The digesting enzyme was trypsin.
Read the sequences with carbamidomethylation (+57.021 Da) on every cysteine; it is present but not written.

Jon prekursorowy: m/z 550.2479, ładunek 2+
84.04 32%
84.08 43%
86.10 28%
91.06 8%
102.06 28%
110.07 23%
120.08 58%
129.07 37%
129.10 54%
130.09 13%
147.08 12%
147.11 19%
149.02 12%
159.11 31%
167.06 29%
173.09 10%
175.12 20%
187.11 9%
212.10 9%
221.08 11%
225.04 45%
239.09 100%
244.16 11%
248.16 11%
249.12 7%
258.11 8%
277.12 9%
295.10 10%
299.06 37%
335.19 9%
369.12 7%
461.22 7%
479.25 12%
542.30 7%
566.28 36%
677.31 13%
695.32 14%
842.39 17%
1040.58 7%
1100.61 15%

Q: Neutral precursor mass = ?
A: M = (m/z − 1.00728) × 2 = 1098.481 Da.

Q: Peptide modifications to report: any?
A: Negative.

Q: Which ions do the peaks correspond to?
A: 147.11 = y1; 248.16 = y2; 335.19 = y3; 479.25 = y5; 566.28 = y6; 695.32 = y7; 842.39 = y8; 258.11 = b2; 129.10 = y1-H2O; 130.09 = y1-NH3; 677.31 = y7-H2O; 102.06 = a1; 84.04 = imm(E-H2O); 84.08 = imm(K-NH3); 120.08 = imm(F)

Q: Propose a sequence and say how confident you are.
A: EQFESGSSTK [confident, 99%]

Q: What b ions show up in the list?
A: b2.

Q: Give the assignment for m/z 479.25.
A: That's y5 at m/z 479.25, in other words the last 5 residues (GSSTK), charge 1+.